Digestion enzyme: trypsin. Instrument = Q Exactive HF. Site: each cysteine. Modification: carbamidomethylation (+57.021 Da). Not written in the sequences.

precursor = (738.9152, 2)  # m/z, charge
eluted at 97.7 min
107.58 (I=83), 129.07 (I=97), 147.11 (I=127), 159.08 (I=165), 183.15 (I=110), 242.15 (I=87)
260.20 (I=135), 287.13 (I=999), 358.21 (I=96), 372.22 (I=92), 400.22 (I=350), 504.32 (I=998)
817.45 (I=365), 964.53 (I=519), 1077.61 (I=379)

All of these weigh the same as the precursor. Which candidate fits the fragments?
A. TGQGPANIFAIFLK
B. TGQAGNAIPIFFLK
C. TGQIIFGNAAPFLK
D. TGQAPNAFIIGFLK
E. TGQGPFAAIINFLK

Option C. Count the b and y ions that match: 4 for A, 4 for B, 9 for C, 4 for D and 4 for E.

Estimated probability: 99%
Fragment ions: b3 287.13; y4 504.32; y9 964.53; y10 1077.61; y8 817.45; b4 400.22; b2 159.08; y2 260.20; y1 147.11; int(PFL) 358.21; a4 372.22; int(QI) 242.15